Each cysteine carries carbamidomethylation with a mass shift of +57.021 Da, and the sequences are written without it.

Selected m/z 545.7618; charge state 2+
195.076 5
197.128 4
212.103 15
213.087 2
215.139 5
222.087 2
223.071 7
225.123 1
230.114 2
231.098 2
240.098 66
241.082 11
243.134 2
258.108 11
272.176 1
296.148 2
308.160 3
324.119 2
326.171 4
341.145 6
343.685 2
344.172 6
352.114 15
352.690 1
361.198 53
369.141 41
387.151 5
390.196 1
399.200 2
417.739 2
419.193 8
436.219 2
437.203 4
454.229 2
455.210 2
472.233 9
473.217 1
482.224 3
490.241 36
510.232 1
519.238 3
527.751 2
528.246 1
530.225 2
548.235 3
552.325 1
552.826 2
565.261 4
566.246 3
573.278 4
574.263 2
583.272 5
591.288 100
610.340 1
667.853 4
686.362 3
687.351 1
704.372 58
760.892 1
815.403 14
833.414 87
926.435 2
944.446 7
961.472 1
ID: EQELTEWR (very high)
Modified residues: none
Theoretical neutral mass: 1089.5091 Da
Mass error: -0.0 ppm
Intensity explained: 83%
Species: Chaetomium thermophilum
Neutral mass: 1089.509 Da
Stretches of unproven order: W7-R8
Assignments:
197.13 int(LT-H2O)
213.09 int(TE-H2O)
215.14 int(LT)
225.12 int(EL-H2O)
230.11 a2
231.10 int(TE)
240.10 b2-H2O
241.08 b2-NH3
243.13 int(EL)
258.11 b2
296.15 y4 2+
343.69 y5-H2O 2+
344.17 y2-NH3
352.69 y5 2+
361.20 y2
369.14 b3-H2O
387.15 b3
472.23 y3-H2O
473.22 y3-NH3
482.22 b4-H2O
490.24 y3
573.28 y4-H2O
574.26 y4-NH3
583.27 b5-H2O
591.29 y4
686.36 y5-H2O
687.35 y5-NH3
704.37 y5
815.40 y6-H2O
833.41 y6
944.45 y7-NH3
961.47 y7

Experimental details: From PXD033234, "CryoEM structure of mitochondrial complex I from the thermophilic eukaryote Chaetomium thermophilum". Origin (species): Thermochaetoides thermophila. Sample details: material: purified mitochondrial complex I. Enzymatic digestion was performed using trypsin. The instrument in this experiment was Orbitrap Fusion Lumos; ions were fragmented by HCD.